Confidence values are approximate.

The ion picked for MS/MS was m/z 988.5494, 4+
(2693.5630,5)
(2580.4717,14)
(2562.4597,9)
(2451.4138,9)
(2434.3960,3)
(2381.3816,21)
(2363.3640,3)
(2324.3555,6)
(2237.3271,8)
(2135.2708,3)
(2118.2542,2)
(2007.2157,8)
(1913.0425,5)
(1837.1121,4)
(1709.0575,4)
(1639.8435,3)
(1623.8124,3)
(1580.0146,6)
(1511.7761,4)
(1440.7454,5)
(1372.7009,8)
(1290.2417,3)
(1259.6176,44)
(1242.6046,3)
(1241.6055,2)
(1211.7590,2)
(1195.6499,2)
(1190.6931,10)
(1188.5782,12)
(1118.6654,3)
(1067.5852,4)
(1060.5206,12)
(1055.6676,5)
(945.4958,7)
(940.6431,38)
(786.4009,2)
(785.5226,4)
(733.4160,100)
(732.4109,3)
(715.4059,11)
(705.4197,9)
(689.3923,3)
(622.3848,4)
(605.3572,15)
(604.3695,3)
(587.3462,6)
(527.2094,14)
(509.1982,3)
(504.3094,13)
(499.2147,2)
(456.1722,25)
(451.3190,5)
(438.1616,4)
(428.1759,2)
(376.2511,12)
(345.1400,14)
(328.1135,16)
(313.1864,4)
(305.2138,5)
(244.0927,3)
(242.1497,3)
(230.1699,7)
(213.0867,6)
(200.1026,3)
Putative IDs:
1) (+304.21)-AQTQPDDQAIQAGSTQGLQEGVLVRDGK(+304.21)K(+304.21): confident, 99%
Modifications: a TMTpro tag on the N-terminus, a TMTpro tag on K28 and a TMTpro tag on K29; Molecular formula: C150[13C]21H287N43[15N]6O56; Precursor mass error: +1.1 ppm; Protein: A-kinase anchor protein 5 (Akap5, D3YVF0); Location: 158-186; Organism: Mus musculus; Precursor neutral mass: 3950.168 Da; Order not fixed by the main ion series: P5-D6, G13-S14, G17-L18, G21-V24, G27-K28
What each peak is: {"733.4160": "b4", "1259.6176": "b9", "940.6431": "y3", "456.1722": "QPDD internal", "328.1135": "PDD internal", "605.3572": "b3", "527.2094": "PDDQA internal", "504.3094": "b2", "1188.5782": "b8", "376.2511": "b1", "1060.5206": "b7", "715.4059": "b4-H2O", "1190.6931": "y17²⁺", "705.4197": "a4", "2451.4138": "y18", "2562.4597": "y19-NH3", "1372.7009": "b10", "2007.2157": "y13", "945.4958": "b6", "587.3462": "b3-H2O", "1580.0146": "y9", "213.0867": "PD internal", "305.2138": "cleaved tag", "451.3190": "y1", "1055.6676": "y4", "1837.1121": "y11", "313.1864": "QAI internal", "1709.0575": "y10", "1118.6654": "y15²⁺", "1290.2417": "y19²⁺", "2363.3640": "y17-NH3", "200.1026": "QA internal", "1242.6046": "b9-H2O iso1", "242.1497": "IQ internal", "2135.2708": "y14", "244.0927": "DQ internal", "2434.3960": "y18-NH3", "1241.6055": "b9-H2O", "1211.7590": "y5", "2118.2542": "y14-NH3"}

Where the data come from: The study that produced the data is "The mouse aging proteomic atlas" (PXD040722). Sample origin: Mus musculus. Sample conditions: strain: C57BL/6J; genotype: wild type; mixed in run: ages 6, 15, 24 and 30 months. The protease used was trypsin. These spectra were measured on Orbitrap Fusion Lumos.